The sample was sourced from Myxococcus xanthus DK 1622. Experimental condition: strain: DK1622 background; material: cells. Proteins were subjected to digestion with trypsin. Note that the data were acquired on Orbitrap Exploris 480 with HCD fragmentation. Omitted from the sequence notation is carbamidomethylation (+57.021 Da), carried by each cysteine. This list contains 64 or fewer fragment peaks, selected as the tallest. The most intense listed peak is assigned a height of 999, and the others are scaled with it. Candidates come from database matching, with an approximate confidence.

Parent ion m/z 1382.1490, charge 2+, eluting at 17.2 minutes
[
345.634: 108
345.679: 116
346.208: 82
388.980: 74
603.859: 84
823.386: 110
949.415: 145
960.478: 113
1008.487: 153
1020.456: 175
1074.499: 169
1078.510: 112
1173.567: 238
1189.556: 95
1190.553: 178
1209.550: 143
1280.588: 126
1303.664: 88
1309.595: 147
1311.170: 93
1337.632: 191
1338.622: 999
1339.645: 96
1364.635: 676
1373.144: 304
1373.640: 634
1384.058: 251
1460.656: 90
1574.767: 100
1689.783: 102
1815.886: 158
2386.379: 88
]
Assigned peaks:
* 346.208 = y4
* 960.478 = y11
* 1074.499 = y12 +N
* 1189.556 = y13 +D
* 1460.656 = y16 +AAE
* 1173.567 = y25^2
* 949.415 = b10
* 1020.456 = b11 +A
* 1190.553 = b13 +GI
* 1303.664 = b14 +I
* 1574.767 = b17 +AAE
* 1689.783 = b18 +D
* 1209.550 = b26^2
* 1280.588 = b28^2 +AA
* 1373.144 = parent-H2O^2
* 1373.640 = parent-NH3^2
Candidate: GSGTDHGTHVAGIIAAEDNGEGNTGVAAGK (90%)
Mods: none
Chemical formula: C112H179N37O45
Intensity explained: 45%
Bond coverage: 10 of 29
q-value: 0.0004
Protein match: Peptidase, S8A (Subtilisin) subfamily (MXAN_0653, Q1DEK2)
Precursor neutral mass: 2762.283 Da
Residues whose order the peaks leave open: G1-D5, H6-V10, G12-I13, A15-E17, G20-V26, G29-K30